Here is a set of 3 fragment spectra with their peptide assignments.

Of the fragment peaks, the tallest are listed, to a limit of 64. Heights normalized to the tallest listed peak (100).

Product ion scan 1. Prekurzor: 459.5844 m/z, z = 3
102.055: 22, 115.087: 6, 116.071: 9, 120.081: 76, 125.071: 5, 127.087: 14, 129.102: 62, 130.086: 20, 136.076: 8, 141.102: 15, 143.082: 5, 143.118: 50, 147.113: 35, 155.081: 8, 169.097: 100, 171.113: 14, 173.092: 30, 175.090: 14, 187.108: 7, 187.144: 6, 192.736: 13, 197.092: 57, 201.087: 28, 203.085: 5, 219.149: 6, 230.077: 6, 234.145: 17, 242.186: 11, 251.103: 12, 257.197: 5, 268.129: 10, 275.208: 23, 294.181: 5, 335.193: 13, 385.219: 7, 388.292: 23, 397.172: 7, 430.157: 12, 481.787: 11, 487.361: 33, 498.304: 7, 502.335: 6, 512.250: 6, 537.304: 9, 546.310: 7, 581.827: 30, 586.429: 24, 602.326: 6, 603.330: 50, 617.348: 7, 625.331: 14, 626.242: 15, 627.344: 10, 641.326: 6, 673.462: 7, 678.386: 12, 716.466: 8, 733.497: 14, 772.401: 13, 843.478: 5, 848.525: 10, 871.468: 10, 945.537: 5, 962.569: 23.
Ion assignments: 147.113 [y1]; 275.208 [y2]; 388.292 [y3]; 487.361 [y4]; 586.429 [y5]; 733.497 [y6]; 848.525 [y7]; 962.569 [y8]; 481.787 [y8^2]; 546.310 [y9^2]; 581.827 [y10^2]; 617.348 [y11^2]; 129.102 [y1-H2O]; 130.086 [y1-NH3]; 257.197 [y2-H2O]; 716.466 [y6-NH3]; 945.537 [y8-NH3]; 537.304 [y9-H2O^2]; 197.092 [b2-H2O]; 268.129 [b3-H2O]; 397.172 [b4-H2O]; 626.242 [b6-H2O]; 116.071 [a1]; 187.108 [a2]; 115.087 [internal AA-CO]; 143.082 [internal AA]; 173.092 [internal AE-CO]; 201.087 [internal AE]; 230.077 [internal ND]; 242.186 [internal LK]; 430.157 [internal AEND]; 102.055 [imm. E]; 120.081 [imm. F]
Call: (ac)-TAAENDFVVLKK
ID confidence: very high
Intensity explained: 58%
Bonds covered: 11 of 11

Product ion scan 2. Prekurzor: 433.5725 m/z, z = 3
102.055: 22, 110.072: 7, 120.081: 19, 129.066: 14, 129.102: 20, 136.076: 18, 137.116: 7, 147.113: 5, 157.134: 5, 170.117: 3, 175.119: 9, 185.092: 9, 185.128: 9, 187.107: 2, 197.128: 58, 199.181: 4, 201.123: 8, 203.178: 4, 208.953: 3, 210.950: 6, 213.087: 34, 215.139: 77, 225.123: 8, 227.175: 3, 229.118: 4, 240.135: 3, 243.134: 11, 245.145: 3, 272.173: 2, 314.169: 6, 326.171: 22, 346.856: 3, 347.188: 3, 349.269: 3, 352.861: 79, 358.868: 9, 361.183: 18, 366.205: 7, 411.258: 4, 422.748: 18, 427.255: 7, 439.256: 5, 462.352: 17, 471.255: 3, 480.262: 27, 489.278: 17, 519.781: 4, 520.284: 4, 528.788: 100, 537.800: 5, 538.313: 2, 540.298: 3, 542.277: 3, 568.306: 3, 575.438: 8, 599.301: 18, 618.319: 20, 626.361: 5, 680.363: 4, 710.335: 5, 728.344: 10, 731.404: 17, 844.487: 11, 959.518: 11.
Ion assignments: 175.119 [y1]; 361.183 [y3]; 489.278 [y4]; 245.145 [y4^2]; 618.319 [y5]; 731.404 [y6]; 366.205 [y6^2]; 844.487 [y7]; 422.748 [y7^2]; 959.518 [y8]; 480.262 [y8^2]; 528.788 [y9^2]; 352.861 [y9^3]; 243.134 [b2]; 471.255 [y8-H2O^2]; 519.781 [y9-H2O^2]; 225.123 [b2-H2O]; 102.055 [a1]; 215.139 [a2]; 185.092 [internal PD-CO]; 199.181 [internal LL-CO]; 201.123 [internal DL-CO]; 213.087 [internal PD]; 227.175 [internal LL]; 229.118 [internal DL]; 326.171 [internal IPD]; 439.256 [internal IPDL]; 520.284 [y9-H2O^2 13C]
Call: EIPDLLEKGER
ID confidence: very high
Intensity explained: 65%
Bonds covered: 8 of 10

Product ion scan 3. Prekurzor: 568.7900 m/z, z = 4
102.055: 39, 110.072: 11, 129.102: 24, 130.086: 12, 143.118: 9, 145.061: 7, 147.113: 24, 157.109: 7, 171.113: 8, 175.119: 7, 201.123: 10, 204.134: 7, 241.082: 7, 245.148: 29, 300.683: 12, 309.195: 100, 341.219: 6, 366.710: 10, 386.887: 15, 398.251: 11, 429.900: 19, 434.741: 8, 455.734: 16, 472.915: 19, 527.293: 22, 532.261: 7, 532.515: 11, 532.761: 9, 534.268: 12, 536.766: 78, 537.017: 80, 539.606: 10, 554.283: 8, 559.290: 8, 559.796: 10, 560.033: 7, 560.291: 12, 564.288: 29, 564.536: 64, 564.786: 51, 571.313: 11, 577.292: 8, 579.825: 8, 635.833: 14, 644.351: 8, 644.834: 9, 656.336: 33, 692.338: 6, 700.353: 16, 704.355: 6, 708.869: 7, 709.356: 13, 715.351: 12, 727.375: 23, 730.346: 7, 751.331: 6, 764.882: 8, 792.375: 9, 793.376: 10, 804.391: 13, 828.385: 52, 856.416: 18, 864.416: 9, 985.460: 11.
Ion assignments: 147.113 [y1]; 309.195 [y5^2]; 366.710 [y6^2]; 579.825 [y10^2]; 386.887 [y10^3]; 644.351 [y11^2]; 429.900 [y11^3]; 708.869 [y12^2]; 472.915 [y12^3]; 539.606 [y14^3]; 398.251 [b3]; 527.293 [b4]; 656.336 [b5]; 727.375 [b6]; 856.416 [b7]; 985.460 [b8]; 828.385 [b14^2]; 709.356 [b18^3]; 129.102 [y1-H2O]; 130.086 [y1-NH3]; 300.683 [y5-NH3^2]; 571.313 [y10-NH3^2]; 635.833 [y11-NH3^2]; 700.353 [y12-NH3^2]; 764.882 [y13-NH3^2]; 564.288 [p-H2O^4]; 564.536 [p-NH3^4]; 102.055 [imm. E]; 564.786 [p-NH3^4 13C]
Call: RQLEEAEEEAQRAN(deam)ASRRK
ID confidence: high
Intensity explained: 59%
Bonds covered: 10 of 18

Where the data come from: The biological source of the sample is Homo sapiens. Peptides were produced with trypsin as the protease. The experiment used HCD for fragmentation.